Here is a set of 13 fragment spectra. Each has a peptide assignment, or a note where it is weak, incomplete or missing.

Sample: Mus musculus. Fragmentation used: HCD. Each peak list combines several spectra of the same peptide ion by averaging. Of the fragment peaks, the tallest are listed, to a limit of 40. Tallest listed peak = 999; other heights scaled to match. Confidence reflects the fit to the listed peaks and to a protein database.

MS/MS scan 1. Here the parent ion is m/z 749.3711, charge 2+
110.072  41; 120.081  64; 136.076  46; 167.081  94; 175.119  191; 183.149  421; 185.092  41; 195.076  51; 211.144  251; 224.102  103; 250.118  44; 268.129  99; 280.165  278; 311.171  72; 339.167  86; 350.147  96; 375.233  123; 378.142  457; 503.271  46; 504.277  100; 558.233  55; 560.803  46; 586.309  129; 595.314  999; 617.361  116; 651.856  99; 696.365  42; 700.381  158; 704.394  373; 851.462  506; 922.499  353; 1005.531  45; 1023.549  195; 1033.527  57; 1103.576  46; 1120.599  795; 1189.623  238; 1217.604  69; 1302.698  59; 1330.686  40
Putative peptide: PLS(+79.97)PTAFSLESLR
Certainty: secure, 99%
Backbone bonds with an ion: 10 of 12
Organism: Mus musculus
Order not fixed by the main ion series: P1-L2, S11-L12
Fragment assignments: 595.314 y11-H3PO4²⁺, 1120.599 y10, 851.462 y7, 378.142 b3, 183.149 a2, 704.394 y6, 922.499 y8, 280.165 b3-H3PO4, 211.144 b2, 1189.623 y11-H3PO4, 1023.549 y9, 175.119 y1, 700.381 precursor-H3PO4²⁺, 375.233 y3, 617.361 y5, 504.277 y4, 651.856 y12-H3PO4²⁺, 350.147 a3, 120.081 imm F, 1302.698 y12-H3PO4, 558.233 b5-H2O, 560.803 y10²⁺, 1103.576 y10-NH3, 503.271 y9-H2O²⁺, 1005.531 y9-H2O, 696.365 b7-H3PO4

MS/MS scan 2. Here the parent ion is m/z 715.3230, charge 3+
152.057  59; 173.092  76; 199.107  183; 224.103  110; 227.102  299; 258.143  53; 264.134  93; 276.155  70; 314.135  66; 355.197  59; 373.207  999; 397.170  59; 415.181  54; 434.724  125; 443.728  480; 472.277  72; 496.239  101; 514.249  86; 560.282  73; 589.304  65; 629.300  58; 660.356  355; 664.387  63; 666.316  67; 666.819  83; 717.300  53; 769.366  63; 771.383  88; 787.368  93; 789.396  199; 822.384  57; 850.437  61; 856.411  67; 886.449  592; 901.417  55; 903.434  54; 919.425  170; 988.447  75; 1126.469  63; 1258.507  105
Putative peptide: ATS(+79.97)PPHLDGTSNPESTVPEK
Certainty: favoured, 75%
Close rivals: ATSPPHLDGT(+79.97)SNPESTVPEK - outside chance, 10%; ATSPPHLDGTS(+79.97)NPESTVPEK - outside chance, 5%
Organism: Mus musculus
Fragment assignments for the leading candidate: 373.207 y3, 886.449 y8, 443.728 y8²⁺, 660.356 y6, 227.102 int PE, 789.396 y7, 199.107 int PE-CO, 434.724 y8-H2O²⁺, 1258.507 b12, 771.383 y7-H2O, 514.249 int PESTV, 173.092 b2, 560.282 int PPHLD, 472.277 y4, 276.155 y2, 314.135 int PES, 355.197 y3-H2O, 629.300 b13-H3PO4²⁺, 415.181 int PEST, 258.143 y2-H2O

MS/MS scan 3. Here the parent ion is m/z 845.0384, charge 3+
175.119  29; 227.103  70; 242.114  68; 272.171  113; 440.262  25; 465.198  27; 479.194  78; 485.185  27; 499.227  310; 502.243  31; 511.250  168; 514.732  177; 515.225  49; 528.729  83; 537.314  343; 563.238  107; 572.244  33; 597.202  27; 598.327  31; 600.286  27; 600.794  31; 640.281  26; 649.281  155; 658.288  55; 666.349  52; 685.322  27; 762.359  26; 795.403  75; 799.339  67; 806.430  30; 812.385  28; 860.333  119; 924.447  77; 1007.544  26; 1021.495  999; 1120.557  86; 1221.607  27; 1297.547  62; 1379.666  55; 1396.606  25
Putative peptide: RSDS(+79.97)APPS(+79.97)PVSATVPEEEPPAPR
Certainty: uncertain, 50%
Close rivals: RS(+79.97)DSAPPS(+79.97)PVSATVPEEEPPAPR - uncertain, 45%
Organism: Mus musculus
Fragment assignments for the leading candidate: 1021.495 y9, 537.314 y5, 499.227 b5-H3PO4, 511.250 y9²⁺, 860.333 b8-H3PO4, 272.171 y2, 1120.557 y10, 528.729 b10-H3PO4²⁺, 479.194 b9-H3PO4²⁺, 924.447 y8, 795.403 y7, 227.103 int PE, 1379.666 y13, 658.288 b13-H3PO4²⁺, 666.349 y6, 572.244 b11-H3PO4²⁺, 502.243 y9-H2O²⁺, 175.119 y1, 812.385 precursor-H3PO4³⁺, 485.185 int PEEE, 1221.607 y11, 597.202 b5, 440.262 y4

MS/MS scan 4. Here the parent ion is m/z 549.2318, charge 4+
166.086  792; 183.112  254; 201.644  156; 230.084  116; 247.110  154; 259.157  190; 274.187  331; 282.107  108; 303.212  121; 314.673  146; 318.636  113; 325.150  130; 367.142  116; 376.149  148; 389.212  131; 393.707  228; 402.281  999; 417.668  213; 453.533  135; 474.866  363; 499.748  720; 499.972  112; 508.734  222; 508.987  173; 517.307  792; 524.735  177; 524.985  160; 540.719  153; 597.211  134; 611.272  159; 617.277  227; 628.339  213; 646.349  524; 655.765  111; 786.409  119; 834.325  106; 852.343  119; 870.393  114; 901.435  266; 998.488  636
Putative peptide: VM(+15.99)HTQC(+57.02)HSTPDS(+79.97)AEDVRK
Certainty: probable, 90%
Backbone bonds with an ion: 6 of 17
Organism: Mus musculus
Order not fixed by the main ion series: V1-M2, H3-D11, S12-A13, R17-K18
Fragment assignments: 402.281 y3, 517.307 y4, 499.748 y9-H3PO4²⁺, 998.488 y9-H3PO4, 646.349 y5, 901.435 y8-H3PO4, 183.112 b2-CH4SO, 393.707 y7-H3PO4²⁺, 628.339 y5-H2O, 259.157 y4²⁺, 524.735 precursor-H3PO4⁴⁺, 524.985 precursor-H3PO4⁴⁺ M+1, 201.644 y3²⁺, 247.110 b2, 540.719 b9-H2O²⁺, 314.673 y5-H2O²⁺, 303.212 y2, 786.409 y7-H3PO4, 655.765 b11²⁺

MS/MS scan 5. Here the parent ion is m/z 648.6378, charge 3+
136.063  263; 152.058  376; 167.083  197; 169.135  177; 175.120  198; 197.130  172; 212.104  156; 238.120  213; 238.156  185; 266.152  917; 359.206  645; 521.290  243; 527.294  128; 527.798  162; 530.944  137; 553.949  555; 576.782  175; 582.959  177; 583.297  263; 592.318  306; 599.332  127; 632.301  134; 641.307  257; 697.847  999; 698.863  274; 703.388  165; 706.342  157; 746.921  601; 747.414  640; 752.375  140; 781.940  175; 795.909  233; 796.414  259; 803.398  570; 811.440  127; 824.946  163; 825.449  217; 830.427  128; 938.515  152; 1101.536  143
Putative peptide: VSS(+79.97)PVLETVQQRT(+79.97)PSR
Certainty: uncertain, 55%
Close rivals: VSS(+79.97)PVLET(+79.97)VQQRTPSR - outside chance, 25%
Fragment assignments for the leading candidate: 697.847 y11²⁺, 359.206 y3, 747.414 y13-H3PO4²⁺ M+1, 746.921 y13-H3PO4²⁺, 592.318 y10-H3PO4²⁺, 796.414 y13²⁺ M+1, 641.307 y10²⁺, 795.909 y13²⁺, 175.120 y1, 576.782 y9²⁺, 527.798 y9-H3PO4²⁺, 530.944 y13³⁺, 632.301 y10-H2O²⁺, 830.427 y14-H3PO4²⁺

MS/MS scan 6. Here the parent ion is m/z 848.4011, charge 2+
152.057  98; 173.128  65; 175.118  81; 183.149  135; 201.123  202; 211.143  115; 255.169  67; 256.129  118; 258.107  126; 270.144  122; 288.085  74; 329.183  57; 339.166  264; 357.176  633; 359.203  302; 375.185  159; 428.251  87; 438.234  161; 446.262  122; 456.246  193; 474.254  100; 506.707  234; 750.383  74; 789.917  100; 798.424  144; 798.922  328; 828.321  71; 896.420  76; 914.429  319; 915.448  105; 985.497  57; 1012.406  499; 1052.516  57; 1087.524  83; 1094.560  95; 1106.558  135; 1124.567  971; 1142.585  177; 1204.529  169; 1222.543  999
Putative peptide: VTSSVPLPSGGTSS(+79.97)PSR
Certainty: favoured, 70%
Close rivals: VTSSVPLPSGGTS(+79.97)SPSR - outside chance, 10%; VTSSVPLPSGGT(+79.97)SSPSR - outside chance, 5%
Organism: Mus musculus
Fragment assignments for the leading candidate: 1222.543 y12, 1124.567 y12-H3PO4, 357.176 b4-H2O, 1012.406 y10, 914.429 y10-H3PO4, 359.203 y3, 506.707 y10²⁺, 201.123 b2, 456.246 b5-H2O, 1204.529 y12-H2O, 375.185 b4, 183.149 int PL-CO, 270.144 b3-H2O, 446.262 a5, 211.143 int PL, 915.448 y10-H3PO4 M+1, 474.254 b5, 175.118 y1, 828.321 y8, 173.128 a2

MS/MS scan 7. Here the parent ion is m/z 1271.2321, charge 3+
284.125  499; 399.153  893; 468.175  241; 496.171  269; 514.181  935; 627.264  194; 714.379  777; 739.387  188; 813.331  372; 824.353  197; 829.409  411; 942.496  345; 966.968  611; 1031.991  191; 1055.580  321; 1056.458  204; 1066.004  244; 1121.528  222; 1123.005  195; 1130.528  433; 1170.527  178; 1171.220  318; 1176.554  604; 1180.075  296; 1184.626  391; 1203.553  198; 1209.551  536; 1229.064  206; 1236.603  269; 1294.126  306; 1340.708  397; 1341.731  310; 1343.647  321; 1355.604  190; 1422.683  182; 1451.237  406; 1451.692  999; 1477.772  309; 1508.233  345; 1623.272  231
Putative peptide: ADPGEDDLGGTVDIVES(+79.97)EPENEHGVELLDPNNSIR
Certainty: favoured, 80%
Close rivals: ADPGEDDLGGTVDIVESEPENEHGVELLDPNNS(+79.97)IR - outside chance, 10%
Organism: Mus musculus
Fragment assignments for the leading candidate: 514.181 int PGEDD, 399.153 int DPGE, 966.968 y17²⁺, 284.125 b3, 1130.528 y20-H3PO4²⁺, 813.331 b8, 1343.647 y24-H3PO4²⁺, 1294.126 y23-H3PO4²⁺, 1180.075 y21-H3PO4²⁺, 1236.603 y22-H3PO4²⁺, 1066.004 y19-H3PO4²⁺, 1229.064 y21²⁺, 627.264 int PGEDDL, 1355.604 b14, 1422.683 y26-H3PO4²⁺, 1170.527 y20-H2O²⁺

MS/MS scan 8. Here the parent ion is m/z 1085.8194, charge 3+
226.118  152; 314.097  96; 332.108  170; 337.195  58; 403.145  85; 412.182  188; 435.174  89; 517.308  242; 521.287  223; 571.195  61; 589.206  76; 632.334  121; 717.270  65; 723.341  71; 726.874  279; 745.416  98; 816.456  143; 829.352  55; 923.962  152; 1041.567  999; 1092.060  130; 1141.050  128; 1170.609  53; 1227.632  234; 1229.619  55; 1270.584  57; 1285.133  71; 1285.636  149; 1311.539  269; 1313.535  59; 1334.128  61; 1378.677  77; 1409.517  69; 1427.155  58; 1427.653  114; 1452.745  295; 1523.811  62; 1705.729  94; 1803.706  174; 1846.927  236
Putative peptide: DTDAGEGAEEPRT(+79.97)PPEAPQGEPQALDTLQR
Certainty: secure, 99%
Backbone bonds with an ion: 14 of 29
Organism: Mus musculus
Order not fixed by the main ion series: D1-D3, G5-E6, G7-A8, P11-T13, P14-A17, P18-Q19, P22-Q23, T27-R30
Fragment assignments: 1041.567 y9, 1452.745 y13, 726.874 y13²⁺, 1311.539 b13-H3PO4, 517.308 y4, 1846.927 y17, 1227.632 y11, 521.287 y9²⁺, 412.182 int PQGE, 1803.706 b17, 332.108 b3, 226.118 int PQ, 923.962 y17²⁺, 1285.636 y24-H3PO4²⁺ M+1, 816.456 y7, 1092.060 y20-H3PO4²⁺, 1141.050 y20²⁺, 632.334 y5, 1427.653 y26²⁺ M+1, 745.416 y6, 314.097 b3-H2O, 1705.729 b17-H3PO4, 435.174 int PRT(+79.97), 403.145 b4, 589.206 b6, 1285.133 y24-H3PO4²⁺, 1409.517 b13, 717.270 b8, 1334.128 y24²⁺, 571.195 b6-H2O, 1427.155 y26²⁺, 1170.609 y10

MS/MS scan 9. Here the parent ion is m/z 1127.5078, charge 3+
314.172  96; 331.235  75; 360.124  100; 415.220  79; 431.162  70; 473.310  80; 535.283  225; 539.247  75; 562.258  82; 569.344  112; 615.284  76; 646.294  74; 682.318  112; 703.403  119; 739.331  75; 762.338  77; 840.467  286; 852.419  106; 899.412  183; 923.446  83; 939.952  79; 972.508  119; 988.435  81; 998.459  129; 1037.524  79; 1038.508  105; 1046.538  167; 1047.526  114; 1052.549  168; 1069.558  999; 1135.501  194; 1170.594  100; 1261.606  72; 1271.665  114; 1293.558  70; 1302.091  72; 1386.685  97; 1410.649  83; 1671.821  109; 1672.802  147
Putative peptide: ALETM(+15.99)AEQTTDVVHS(+79.97)PSTDTTPGPDTEAALAK
Certainty: favoured, 80%
Fragment assignments: 1069.558 y11, 535.283 y11²⁺, 1672.802 y17 M+1, 703.403 y7, 972.508 y10, 1271.665 y13, 1671.821 y17, 1038.508 y21-H3PO4²⁺, 1170.594 y12, 1386.685 y14, 314.172 b3, 562.258 b5, 988.435 y19²⁺, 473.310 y5, 415.220 b4, 762.338 b7, 615.284 b6-H2O, 331.235 y3

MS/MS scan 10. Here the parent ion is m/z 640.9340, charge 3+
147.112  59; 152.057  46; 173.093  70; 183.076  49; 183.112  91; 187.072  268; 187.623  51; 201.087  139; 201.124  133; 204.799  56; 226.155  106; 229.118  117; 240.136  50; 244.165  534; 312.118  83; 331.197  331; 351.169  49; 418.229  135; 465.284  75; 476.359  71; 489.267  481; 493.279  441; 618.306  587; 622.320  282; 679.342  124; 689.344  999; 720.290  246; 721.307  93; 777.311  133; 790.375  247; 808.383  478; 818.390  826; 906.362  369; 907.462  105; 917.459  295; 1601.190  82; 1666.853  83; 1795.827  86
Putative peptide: AS(+79.97)LGS(+79.97)LEGEVEAEASSPK
Certainty: secure, 99%
Backbone bonds with an ion: 9 of 17
Order not fixed by the main ion series: A1-E9
Fragment assignments: 689.344 y7, 818.390 y8, 618.306 y6, 244.165 y2, 489.267 y5, 906.362 b9-H3PO4, 331.197 y3, 917.459 y9, 187.072 int EG, 720.290 b7-H3PO4, 201.087 int EA, 418.229 y4, 777.311 b8-H3PO4, 201.124 int EV-CO, 229.118 int EV, 226.155 y2-H2O, 173.093 int EA-CO, 147.112 y1, 183.076 int EA-H2O

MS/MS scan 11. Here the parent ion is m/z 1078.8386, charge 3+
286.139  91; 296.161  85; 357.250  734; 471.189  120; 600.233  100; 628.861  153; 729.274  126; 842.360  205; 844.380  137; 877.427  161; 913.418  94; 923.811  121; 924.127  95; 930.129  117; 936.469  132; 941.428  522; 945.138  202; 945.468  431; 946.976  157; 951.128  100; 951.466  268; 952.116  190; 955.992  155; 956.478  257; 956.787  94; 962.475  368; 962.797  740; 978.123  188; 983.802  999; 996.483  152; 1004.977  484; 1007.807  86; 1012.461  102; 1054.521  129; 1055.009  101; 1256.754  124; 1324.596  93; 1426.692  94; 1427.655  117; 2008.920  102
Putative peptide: DVAPPM(+15.99)EEEIVPGNDTTS(+79.97)PKETETTLPIK
Certainty: favoured, 70%
Close rivals: DVAPPM(+15.99)EEEIVPGNDT(+79.97)TSPKETETTLPIK - outside chance, 10%; DVAPPM(+15.99)EEEIVPGNDTT(+79.97)SPKETETTLPIK - outside chance, 10%
Organism: Mus musculus
Fragment assignments for the leading candidate: 983.802 y26³⁺, 357.250 y3, 1004.977 y18²⁺, 956.478 y17²⁺, 955.992 y18-H3PO4²⁺, 628.861 y11²⁺, 996.483 y18-NH3²⁺, 1054.521 y19²⁺, 729.274 int PPM(+15.99)EEE, 1256.754 y11, 471.189 int PPM(+15.99)E, 2008.920 y18, 1055.009 y19²⁺ M+1, 600.233 int PPM(+15.99)EE, 1426.692 y25²⁺, 286.139 b3

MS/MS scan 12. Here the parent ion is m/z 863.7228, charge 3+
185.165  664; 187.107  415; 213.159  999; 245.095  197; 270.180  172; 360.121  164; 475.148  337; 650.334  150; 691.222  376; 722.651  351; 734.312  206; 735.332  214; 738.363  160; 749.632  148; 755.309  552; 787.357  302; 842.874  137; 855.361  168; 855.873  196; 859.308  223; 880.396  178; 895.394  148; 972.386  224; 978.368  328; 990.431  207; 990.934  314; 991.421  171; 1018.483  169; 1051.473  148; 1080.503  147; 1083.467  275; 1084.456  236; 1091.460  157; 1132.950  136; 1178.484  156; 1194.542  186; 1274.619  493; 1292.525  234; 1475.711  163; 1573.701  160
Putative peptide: LVLPM(+15.99)DDSEPALNSLDDTRHS(+79.97)PA
Certainty: favoured, 80%
Close rivals: LVLPM(+15.99)DDSEPALNSLDDT(+79.97)RHSPA - outside chance, 10%
Organism: Mus musculus
Fragment assignments for the leading candidate: 213.159 b2, 185.165 a2, 755.309 y20³⁺, 187.107 y2, 691.222 int PM(+15.99)DDSE, 475.148 int PM(+15.99)DD, 978.368 y8, 787.357 y14²⁺, 1083.467 y20-H3PO4²⁺, 1292.525 y11, 245.095 int PM(+15.99), 1194.542 y11-H3PO4, 880.396 y8-H3PO4, 360.121 int PM(+15.99)D, 1475.711 y14-H3PO4, 1573.701 y14, 738.363 y14-H3PO4²⁺, 1091.460 y9, 1178.484 y10, 650.334 y6-H3PO4, 895.394 y16²⁺, 1080.503 y10-H3PO4, 842.874 y15-H2O²⁺

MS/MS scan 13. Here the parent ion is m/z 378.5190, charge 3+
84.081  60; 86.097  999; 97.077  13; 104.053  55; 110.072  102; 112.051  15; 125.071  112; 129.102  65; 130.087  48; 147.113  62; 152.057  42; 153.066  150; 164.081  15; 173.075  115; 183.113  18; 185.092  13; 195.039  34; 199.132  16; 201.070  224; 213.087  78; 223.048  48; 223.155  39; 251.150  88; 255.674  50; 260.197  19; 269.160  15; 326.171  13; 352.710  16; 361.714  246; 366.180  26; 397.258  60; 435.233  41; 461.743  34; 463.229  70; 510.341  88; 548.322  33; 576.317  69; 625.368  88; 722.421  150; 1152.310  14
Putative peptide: IS(+79.97)MPDLHLK
Certainty: secure, 99%
Backbone bonds with an ion: 6 of 8
Order not fixed by the main ion series: I1-M3
Fragment assignments: 86.097 imm L/I, 361.714 y6²⁺, 722.421 y6, 110.072 imm H, 510.341 y4, 625.368 y5, 251.150 int LH, 213.087 int PD, 463.229 int PDLH, 576.317 int PDLHL, 129.102 y1-H2O, 147.113 y1, 397.258 y3, 84.081 imm K-NH3, 104.053 imm M, 255.674 y4²⁺, 130.087 y1-NH3, 223.155 int LH-CO, 461.743 y8-H3PO4²⁺, 366.180 int DLH, 260.197 y2, 183.113 b2-H3PO4, 352.710 y6-H2O²⁺, 199.132 y3²⁺, 326.171 int PDL, 185.092 int PD-CO